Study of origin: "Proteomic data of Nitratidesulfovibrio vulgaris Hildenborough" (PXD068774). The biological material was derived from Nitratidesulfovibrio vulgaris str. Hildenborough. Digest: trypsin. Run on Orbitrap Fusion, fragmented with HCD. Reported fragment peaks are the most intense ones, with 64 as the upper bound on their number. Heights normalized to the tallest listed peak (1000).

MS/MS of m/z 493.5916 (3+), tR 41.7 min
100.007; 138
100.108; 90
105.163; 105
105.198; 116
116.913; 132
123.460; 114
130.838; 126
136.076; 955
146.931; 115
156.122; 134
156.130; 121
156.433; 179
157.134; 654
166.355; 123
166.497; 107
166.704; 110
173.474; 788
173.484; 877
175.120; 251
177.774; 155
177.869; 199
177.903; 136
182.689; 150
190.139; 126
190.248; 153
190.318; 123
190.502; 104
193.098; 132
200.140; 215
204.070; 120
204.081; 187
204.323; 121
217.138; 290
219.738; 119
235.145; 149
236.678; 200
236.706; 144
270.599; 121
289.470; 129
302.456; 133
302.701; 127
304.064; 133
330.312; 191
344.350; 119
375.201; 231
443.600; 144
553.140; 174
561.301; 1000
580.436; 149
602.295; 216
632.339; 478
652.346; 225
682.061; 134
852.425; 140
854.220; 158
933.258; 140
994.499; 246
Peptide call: AITAQAAGYASVAER, 0.90
PTMs: none
Precursor mass error: +0.3 ppm
Share of listed intensity explained: 32%
Bonds covered: 6 of 14
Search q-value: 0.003
Source protein: histidine kinase (DVU_0755, Q72E24)
Organism: Nitratidesulfovibrio vulgaris
Observed mass: 1477.753 Da
Residues whose order the peaks leave open: A1-Q5, G8-Y9, S11-V12, A13-E14
Annotation: immonium Y 136.076; a2 157.134; y1 175.120; y3 375.201; y5 561.301; y6 632.339; y8 852.425; y10 994.499